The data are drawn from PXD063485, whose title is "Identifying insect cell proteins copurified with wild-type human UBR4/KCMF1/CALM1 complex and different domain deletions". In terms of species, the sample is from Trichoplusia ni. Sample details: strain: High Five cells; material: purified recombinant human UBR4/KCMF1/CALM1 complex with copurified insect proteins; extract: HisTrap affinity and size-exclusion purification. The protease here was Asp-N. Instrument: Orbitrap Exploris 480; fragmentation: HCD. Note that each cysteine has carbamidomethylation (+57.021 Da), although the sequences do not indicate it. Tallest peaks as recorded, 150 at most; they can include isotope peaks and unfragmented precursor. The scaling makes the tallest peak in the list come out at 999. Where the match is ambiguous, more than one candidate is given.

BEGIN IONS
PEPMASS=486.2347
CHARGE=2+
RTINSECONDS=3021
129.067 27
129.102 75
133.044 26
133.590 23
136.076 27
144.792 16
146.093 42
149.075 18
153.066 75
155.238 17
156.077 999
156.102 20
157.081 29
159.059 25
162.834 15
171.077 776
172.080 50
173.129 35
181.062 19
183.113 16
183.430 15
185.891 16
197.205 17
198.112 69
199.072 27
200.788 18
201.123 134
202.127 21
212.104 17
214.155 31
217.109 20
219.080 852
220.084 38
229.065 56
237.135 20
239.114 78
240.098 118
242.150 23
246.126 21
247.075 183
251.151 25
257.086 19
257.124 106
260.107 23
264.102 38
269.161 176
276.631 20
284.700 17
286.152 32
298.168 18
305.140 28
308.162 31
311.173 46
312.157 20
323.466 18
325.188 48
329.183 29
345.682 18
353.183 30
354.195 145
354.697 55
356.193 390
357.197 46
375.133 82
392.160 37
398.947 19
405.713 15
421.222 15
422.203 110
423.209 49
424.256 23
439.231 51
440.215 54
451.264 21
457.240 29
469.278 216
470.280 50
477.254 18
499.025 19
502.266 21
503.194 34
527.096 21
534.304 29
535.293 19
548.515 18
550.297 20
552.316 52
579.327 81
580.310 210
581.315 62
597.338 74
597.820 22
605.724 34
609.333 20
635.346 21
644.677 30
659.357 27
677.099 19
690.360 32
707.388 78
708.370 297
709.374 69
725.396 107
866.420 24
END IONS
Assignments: 156.077 y1, 269.161 y2, 356.193 y3, 469.278 y4, 597.338 y5, 725.396 y6, 247.075 b2, 375.133 b3, 503.194 b4, 251.151 y2-18, 451.264 y4-18, 579.327 y5-18, 580.310 y5-17, 707.388 y6-18, 708.370 y6-17, 354.195 y6-18^2+, 229.065 b2-18, 219.080 a2, 173.129 internal IS-28, 183.113 internal IS-18, 201.123 internal IS, 214.155 internal QI-28, 242.150 internal QI, 257.124 internal QQ, 260.107 internal MQ, 311.173 internal QIS-18, 329.183 internal QIS, 457.240 internal QQIS, 157.081 y1 iso1, 202.127 internal IS iso1, 220.084 a2 iso1, 354.697 y6-18^2+ iso1, 357.197 y3 iso1, 470.280 y4 iso1, 581.315 y5-17 iso1, 709.374 y6-17 iso1
Candidate peptides:
  DMQQISLH	very high, 99%
Molecular formula: C40H66N12O14S; Monoisotopic mass: 970.4542 Da; Error: +0.6 ppm; Share of listed intensity explained: 63%; From protein: Bifunctional UDP-N-acetylglucosamine transferase and deubiquitinase ALG13 (LOC113500182, A0A7E5W7U2); Protein positions: 661-668; Taxon: Trichoplusia ni; Order not shown by the fragments: D1-M2